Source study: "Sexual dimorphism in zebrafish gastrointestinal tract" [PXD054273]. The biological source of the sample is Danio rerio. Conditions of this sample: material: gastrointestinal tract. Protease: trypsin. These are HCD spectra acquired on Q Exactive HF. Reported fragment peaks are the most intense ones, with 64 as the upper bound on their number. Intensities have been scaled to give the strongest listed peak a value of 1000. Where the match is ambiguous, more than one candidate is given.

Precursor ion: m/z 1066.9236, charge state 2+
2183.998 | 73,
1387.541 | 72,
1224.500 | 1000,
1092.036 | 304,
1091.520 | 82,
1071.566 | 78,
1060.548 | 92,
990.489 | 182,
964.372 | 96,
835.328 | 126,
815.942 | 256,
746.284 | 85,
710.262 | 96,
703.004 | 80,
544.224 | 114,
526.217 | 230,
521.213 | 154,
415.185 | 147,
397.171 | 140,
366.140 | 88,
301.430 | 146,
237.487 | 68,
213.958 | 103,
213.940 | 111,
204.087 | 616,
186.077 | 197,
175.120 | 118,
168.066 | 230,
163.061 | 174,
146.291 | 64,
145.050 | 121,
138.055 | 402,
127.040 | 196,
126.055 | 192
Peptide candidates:
  (fo)-GLDTEDSYPYEAQDGEC(cam)R 0.35
Precursor neutral mass: 2131.833 Da
Peak labels: 175.120 y1+, 521.213 y4+, 835.328 y7+, 964.372 y8+, 1224.500 y10+, 1387.541 y11+, 415.185 b4+, 544.224 b5+, 746.284 b7+, 397.171 b4-H2O+, 526.217 b5-H2O+